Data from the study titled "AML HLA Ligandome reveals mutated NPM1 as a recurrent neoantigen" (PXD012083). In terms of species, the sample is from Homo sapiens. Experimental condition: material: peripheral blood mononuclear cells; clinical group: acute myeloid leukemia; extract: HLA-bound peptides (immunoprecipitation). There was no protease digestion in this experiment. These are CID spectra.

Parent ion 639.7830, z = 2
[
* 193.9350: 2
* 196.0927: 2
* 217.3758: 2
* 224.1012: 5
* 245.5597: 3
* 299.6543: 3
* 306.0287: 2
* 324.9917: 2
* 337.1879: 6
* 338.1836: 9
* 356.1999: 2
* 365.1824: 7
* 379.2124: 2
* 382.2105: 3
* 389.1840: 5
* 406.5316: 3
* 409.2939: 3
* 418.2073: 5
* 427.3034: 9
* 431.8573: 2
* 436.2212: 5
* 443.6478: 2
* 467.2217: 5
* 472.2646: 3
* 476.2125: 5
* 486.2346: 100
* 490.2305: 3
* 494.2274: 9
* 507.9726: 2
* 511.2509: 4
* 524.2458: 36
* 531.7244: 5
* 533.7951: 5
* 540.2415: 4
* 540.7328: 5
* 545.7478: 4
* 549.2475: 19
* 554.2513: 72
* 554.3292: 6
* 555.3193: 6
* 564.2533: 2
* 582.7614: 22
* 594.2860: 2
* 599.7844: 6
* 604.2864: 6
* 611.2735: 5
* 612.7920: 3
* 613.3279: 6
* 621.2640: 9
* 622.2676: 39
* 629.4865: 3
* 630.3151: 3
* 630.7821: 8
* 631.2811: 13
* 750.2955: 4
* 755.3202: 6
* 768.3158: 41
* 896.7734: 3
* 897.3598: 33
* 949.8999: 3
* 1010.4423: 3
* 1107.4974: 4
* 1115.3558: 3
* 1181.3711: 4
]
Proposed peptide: NGPLEEDGERY
Estimated confidence: confident
Close rivals: none found
PTMs: none | Monoisotopic mass: 1277.5524 Da | Protein match: Glycogen [starch] synthase, muscle (GYS1, P13807) | Position in protein: 665-675 | Taxon: Homo sapiens
Interpreted peaks: y2 = 338.1836, y3 = 467.2217, y4 = 524.2458, y6 = 768.3158, y7 = 897.3598, y8 = 1010.4423, y9 = 1107.4974, y9++ = 554.2513, y10++ = 582.7614, b4 = 382.2105, b5 = 511.2509, b7 = 755.3202, b10++ = 549.2475, y5-H2O = 621.2640, b4-NH3 = 365.1824, b5-NH3 = 494.2274, b10-H2O++ = 540.2415, b10-NH3++ = 540.7328, parent-H2O++ = 630.7821